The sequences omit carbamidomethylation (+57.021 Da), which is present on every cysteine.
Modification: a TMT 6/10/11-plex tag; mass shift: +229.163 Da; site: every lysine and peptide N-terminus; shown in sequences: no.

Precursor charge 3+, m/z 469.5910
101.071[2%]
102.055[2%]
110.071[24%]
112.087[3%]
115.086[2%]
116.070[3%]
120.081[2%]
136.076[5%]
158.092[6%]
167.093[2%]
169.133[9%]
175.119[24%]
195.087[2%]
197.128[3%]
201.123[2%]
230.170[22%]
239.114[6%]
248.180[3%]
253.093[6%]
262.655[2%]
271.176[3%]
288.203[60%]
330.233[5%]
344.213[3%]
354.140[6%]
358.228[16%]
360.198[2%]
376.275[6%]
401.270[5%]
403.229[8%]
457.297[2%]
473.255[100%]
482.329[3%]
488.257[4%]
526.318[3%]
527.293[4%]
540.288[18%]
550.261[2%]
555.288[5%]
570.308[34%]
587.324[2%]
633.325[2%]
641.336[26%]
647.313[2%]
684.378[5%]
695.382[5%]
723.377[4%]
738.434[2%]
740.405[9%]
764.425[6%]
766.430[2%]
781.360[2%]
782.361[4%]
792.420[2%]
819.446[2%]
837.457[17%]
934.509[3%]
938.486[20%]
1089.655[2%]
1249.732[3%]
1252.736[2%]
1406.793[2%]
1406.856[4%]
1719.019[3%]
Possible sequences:
1. QDPPVTHDLR [confident, 99%]
Modified residues: only the fixed ones | Elemental formula: C58[13C]4H100N17[15N]O19 | Theoretical neutral mass: 1405.7517 Da | Explained intensity: 78% | Cleavages seen: 9 of 9 | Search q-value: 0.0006 | Protein match: DnaJ homolog subfamily B member 1 (DNAJB1, P25685) | Protein positions: 160-169 | Neutral mass: 1405.751 Da | Stretches of unproven order: none
Peak identities:
| m/z | ion |
|---|---|
| 175.119 | y1 +R |
| 288.203 | y2 +L |
| 403.229 | y3 +D |
| 540.288 | y4 +H |
| 641.336 | y5 +T |
| 740.405 | y6 +V |
| 837.457 | y7 +P |
| 934.509 | y8 +P |
| 358.228 | b1 +Q |
| 473.255 | b2 +D |
| 570.308 | b3 +P |
| 766.430 | b5 +PV |
| 158.092 | y1-NH3 |
| 271.176 | y2-NH3 |
| 723.377 | y6-NH3 |
| 819.446 | y7-H2O |
| 330.233 | a1 |
| 738.434 | a5 |
| 169.133 | int(PV-CO) |
| 197.128 | int(PV) |
| 201.123 | int(VT) |
| 239.114 | int(TH) |
| 253.093 | int(HD) |
| 354.140 | int(THD) |
| 550.261 | int(PVTHD) |
| 647.313 | int(PPVTHD) |
| 101.071 | Q immonium |
| 110.071 | H immonium |
| 112.087 | R-NH3 immonium |
| 230.170 | intact tag |

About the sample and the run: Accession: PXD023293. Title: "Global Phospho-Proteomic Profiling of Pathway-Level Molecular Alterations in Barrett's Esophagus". The analysed material came from Homo sapiens. Sample conditions: material: esophageal biopsy; multiplexed: Barrett's esophagus, paired adjacent normal and non-Barrett's control biopsies. The enzyme used for digestion was trypsin. Analysis was carried out on Q Exactive HF-X. Charge deconvolution was applied to those fragments whose charge was readable.